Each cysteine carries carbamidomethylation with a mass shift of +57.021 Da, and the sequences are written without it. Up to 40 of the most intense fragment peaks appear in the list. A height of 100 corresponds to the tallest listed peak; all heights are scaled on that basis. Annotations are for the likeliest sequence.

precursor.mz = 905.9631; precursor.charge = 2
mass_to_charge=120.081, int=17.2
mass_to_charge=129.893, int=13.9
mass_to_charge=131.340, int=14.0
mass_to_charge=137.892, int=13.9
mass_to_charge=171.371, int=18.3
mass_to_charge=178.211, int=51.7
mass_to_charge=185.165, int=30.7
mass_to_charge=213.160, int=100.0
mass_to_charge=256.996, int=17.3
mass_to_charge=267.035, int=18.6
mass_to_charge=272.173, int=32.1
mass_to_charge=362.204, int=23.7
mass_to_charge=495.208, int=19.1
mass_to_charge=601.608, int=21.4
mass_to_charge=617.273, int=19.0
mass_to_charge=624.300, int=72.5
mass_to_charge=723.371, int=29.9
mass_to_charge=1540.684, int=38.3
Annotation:
y3	362.204
y5	624.300
y6	723.371
b2	213.160
a2	185.165
imm. F	120.081
Assignment: VLVATNFDEVVFDTNK
Estimated confidence: fairly high, 90%
Modifications: none
Calculated monoisotopic mass: 1809.9149 Da
Matched intensity: 50%
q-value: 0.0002
Order not fixed by the main ion series: V1-L2, V3-V10, F12-D13, T14-K16

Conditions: Species in the dataset: Spodoptera frugiperda and Trichoplusia ni. The sample: strain: High Five; material: cells; extract: tryptic peptides, high pH reversed-phase prefractionated; method: MaxQuant Andromeda peak list, HCD FTMS. Proteins were cut into peptides with trypsin. The software merged each recognised isotope cluster into one peak at charge 1.